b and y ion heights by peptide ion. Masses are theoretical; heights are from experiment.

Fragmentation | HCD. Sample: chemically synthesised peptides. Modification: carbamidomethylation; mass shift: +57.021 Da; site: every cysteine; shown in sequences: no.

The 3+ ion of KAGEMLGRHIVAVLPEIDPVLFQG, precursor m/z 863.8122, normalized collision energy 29
204.098, 34 (y2)
351.166, 23 (y3)
464.250, 5 (y4)
547.300, 5 (b10²⁺)
596.835, 5 (b11²⁺)
630.328, 2 (b6)
632.353, 19 (b12²⁺)
660.372, 8 (y6)
681.887, 42 (b13²⁺)
738.429, 62 (b14²⁺)
786.956, 3 (b15²⁺)
851.477, 32 (b16²⁺)
908.019, 20 (b17²⁺)
965.533, 100 (b18²⁺)
1014.059, 13 (b19²⁺)
1063.593, 48 (b20²⁺)
1120.135, 25 (b21²⁺)
1192.662, 3 (b11)
1193.669, 12 (b22²⁺)
1362.767, 4 (b13)
1475.852, 6 (b14)

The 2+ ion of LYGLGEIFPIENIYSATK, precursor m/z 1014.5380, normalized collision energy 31
147.113, 4 (y1)
248.160, 4 (y2)
277.155, 19 (b2)
319.198, 3 (y3)
334.176, 53 (b3)
406.230, 12 (y4)
447.260, 5 (b4)
568.303, 10 (y10²⁺)
569.293, 13 (y5)
633.324, 24 (b6)
682.377, 5 (y6)
746.408, 11 (b7)
796.420, 9 (y7)
893.477, 5 (b8)
925.463, 9 (y8)
1038.547, 4 (y9)
1135.599, 100 (y10)
1282.668, 65 (y11)
1395.752, 19 (y12)
1524.794, 5 (y13)
1581.816, 20 (y14)

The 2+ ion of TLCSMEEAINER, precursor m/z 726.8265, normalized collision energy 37
175.119, 36 (y1)
215.139, 37 (b2)
304.162, 10 (y2)
375.170, 9 (b3)
418.204, 30 (y3)
462.202, 2 (b4)
531.289, 22 (y4)
602.326, 65 (y5)
731.368, 62 (y6)
860.411, 69 (y7)
991.451, 58 (y8)
1078.483, 100 (y9)
1238.514, 87 (y10)

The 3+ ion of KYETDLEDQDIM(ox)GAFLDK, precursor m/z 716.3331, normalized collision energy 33
147.113, 41 (y1)
262.140, 54 (y2)
292.166, 6 (b2)
375.224, 28 (y3)
421.208, 16 (b3)
522.292, 46 (y4)
593.329, 17 (y5)
619.265, 19 (b10²⁺)
637.283, 36 (b5)
650.351, 100 (y6)
699.316, 6 (y12²⁺)
750.367, 57 (b6)
797.386, 100 (y7)
879.409, 59 (b7)
910.470, 27 (y8)
994.436, 38 (b8)
1025.497, 34 (y9)
1153.556, 6 (y10)
1237.522, 51 (b10)

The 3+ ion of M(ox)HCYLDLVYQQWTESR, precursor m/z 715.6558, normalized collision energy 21
175.119, 14 (y1)
262.151, 19 (y2)
391.194, 16 (y3)
467.723, 11 (y7²⁺)
475.199, 20 (b7²⁺)
492.241, 35 (y4)
524.733, 43 (b8²⁺)
549.254, 38 (y8²⁺)
606.265, 14 (b9²⁺)
678.321, 74 (y5)
734.323, 17 (b11²⁺)
806.379, 52 (y6)
827.363, 14 (b12²⁺)
934.438, 41 (y7)
949.391, 62 (b7)
1048.459, 100 (b8)
1097.501, 49 (y8)

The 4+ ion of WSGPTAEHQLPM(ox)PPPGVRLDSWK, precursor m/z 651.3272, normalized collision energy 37
147.113, 28 (y1)
274.119, 17 (b2)
333.192, 6 (y2)
417.900, 2 (y11³⁺)
420.224, 17 (y3)
433.693, 3 (b8²⁺)
499.262, 5 (y13³⁺)
529.293, 28 (y9²⁺)
535.251, 3 (y4)
577.819, 80 (y10²⁺)
626.346, 100 (y11²⁺)
648.335, 2 (y5)
652.325, 5 (b18³⁺)
699.864, 6 (y12²⁺)
748.390, 10 (y13²⁺)
866.379, 6 (b8)
937.491, 4 (y16²⁺)
960.526, 7 (y8)
1037.531, 2 (y18²⁺)
1057.579, 73 (y9)
1107.522, 2 (b10)
1154.632, 53 (y10)
1251.684, 81 (y11)
1398.720, 3 (y12)
1495.773, 6 (y13)

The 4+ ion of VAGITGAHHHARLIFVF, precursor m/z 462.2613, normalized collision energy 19
166.086, 100 (y1)
171.113, 25 (b2)
228.134, 8 (b3)
265.155, 5 (y2)
341.218, 6 (b4)
478.941, 13 (b14³⁺)
527.964, 87 (b15³⁺)
559.311, 12 (y15³⁺)
560.986, 50 (b16³⁺)
570.325, 4 (b7)
570.327, 4 (y9²⁺)
582.990, 14 (y16³⁺)
661.365, 3 (b13²⁺)
707.383, 11 (b8)
717.907, 6 (b14²⁺)
753.410, 10 (y13²⁺)
791.442, 87 (b15²⁺)